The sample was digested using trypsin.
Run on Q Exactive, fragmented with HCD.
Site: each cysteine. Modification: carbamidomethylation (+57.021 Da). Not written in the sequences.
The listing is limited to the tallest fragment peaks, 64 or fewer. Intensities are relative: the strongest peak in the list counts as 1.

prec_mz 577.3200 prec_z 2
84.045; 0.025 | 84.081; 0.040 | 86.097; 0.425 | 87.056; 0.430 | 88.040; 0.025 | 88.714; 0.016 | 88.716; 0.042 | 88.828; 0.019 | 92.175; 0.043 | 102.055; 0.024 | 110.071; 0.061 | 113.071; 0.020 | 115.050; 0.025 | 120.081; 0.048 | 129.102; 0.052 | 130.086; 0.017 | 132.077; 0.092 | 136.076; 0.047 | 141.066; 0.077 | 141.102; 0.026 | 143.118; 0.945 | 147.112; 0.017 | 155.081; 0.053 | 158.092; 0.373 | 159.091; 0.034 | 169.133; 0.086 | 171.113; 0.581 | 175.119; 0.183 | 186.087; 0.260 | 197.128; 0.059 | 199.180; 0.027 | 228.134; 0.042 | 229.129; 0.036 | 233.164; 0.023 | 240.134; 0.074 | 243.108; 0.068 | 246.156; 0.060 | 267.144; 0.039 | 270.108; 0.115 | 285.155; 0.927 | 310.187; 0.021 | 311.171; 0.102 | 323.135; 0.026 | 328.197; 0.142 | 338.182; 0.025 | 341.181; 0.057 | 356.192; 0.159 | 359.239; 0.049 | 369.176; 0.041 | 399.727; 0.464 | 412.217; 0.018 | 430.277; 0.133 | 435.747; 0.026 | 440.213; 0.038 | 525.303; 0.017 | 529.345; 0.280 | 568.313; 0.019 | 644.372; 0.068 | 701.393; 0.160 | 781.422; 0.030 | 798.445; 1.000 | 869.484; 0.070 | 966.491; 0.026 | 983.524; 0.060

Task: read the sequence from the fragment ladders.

The neutral mass is 1152.625 Da for the 2+ precursor at m/z 577.3200.

Reading the y ions from the C-terminus, with water plus a proton (19.018) as the start:
y1 175.119: +156.101 = R
y2 246.156: +71.037 = A
y3 359.239: +113.083 = L/I
y4 430.277: +71.038 = A
y5 529.345: +99.068 = V
y6 644.372: +115.027 = D
y7 701.393: +57.021 = G
y8 798.445: +97.052 = P
y9 869.484: +71.039 = A
y10 983.524: +114.040 = N
Gap between the last y ion and the whole peptide (MH+): 170.11 = a gap that may be A + V, or G + L/I (this step gives no order)

Reading from the N-terminal end, the b series starts at a proton (1.007):
b2 171.113: +170.106 = a gap that may be A + V, or G + L/I (this step gives no order)
b3 285.155: +114.042 = N
b4 356.192: +71.037 = A

Partial sequence: [170.106 Da]NAPGDVALAR. L = Leu or Ile.

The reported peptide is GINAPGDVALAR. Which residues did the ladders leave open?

170.106 Da is GI, whose residues add up to 170.106.
Peptide mass: 1152.625 Da (calculated).

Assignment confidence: secure, 99%
Annotation: [(86.097, "Imm-L/I"), (87.056, "Imm-N"), (88.040, "Imm-D"), (143.118, "a2"), (155.081, "int(PG)"), (158.092, "y1-NH3"), (171.113, "b2"), (175.119, "y1"), (186.087, "int(NA)"), (228.134, "int(IN)"), (229.129, "y2-NH3"), (246.156, "y2"), (267.144, "b3-H2O"), (270.108, "int(PGD)"), (285.155, "b3"), (328.197, "a4"), (338.182, "b4-H2O"), (356.192, "b4"), (359.239, "y3"), (369.176, "int(PGDV)"), (399.727, "y8++"), (430.277, "y4"), (440.213, "int(PGDVA)"), (529.345, "y5"), (568.313, "precursor-H2O++"), (644.372, "y6"), (701.393, "y7"), (781.422, "y8-NH3"), (798.445, "y8"), (869.484, "y9"), (966.491, "y10-NH3"), (983.524, "y10")]